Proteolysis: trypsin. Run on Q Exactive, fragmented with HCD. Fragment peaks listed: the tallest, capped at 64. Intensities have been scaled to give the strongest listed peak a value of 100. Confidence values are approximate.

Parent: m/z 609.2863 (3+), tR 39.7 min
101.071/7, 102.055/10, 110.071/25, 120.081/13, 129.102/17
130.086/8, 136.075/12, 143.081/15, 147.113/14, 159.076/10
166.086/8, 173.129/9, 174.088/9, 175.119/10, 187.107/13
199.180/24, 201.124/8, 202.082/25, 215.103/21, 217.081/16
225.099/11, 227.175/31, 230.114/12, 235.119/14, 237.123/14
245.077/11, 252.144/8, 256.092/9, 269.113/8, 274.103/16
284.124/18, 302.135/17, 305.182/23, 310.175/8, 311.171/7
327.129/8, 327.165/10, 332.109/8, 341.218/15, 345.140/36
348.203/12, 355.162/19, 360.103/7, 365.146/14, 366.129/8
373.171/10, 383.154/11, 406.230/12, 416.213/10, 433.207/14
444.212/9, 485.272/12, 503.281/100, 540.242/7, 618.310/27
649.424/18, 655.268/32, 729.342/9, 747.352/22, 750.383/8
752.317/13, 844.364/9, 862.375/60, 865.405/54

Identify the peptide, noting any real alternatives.
LPHSVTDDVDEDPTGTK (confident, 99%)

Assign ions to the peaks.
  102.055 imm E
  110.071 imm H
  129.102 y1-H2O
  130.086 y1-NH3
  147.113 y1
  252.144 y5++
  305.182 y3
  332.109 int(TDD)
  348.203 b3
  360.103 int(DED)
  406.230 y4
  433.207 b8++
  485.272 y5-H2O
  503.281 y5
  618.310 y6
  729.342 y7-H2O
  747.352 y7
  750.383 b7
  844.364 y8-H2O
  862.375 y8
  865.405 b8

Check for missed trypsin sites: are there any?
Missed sites: 0.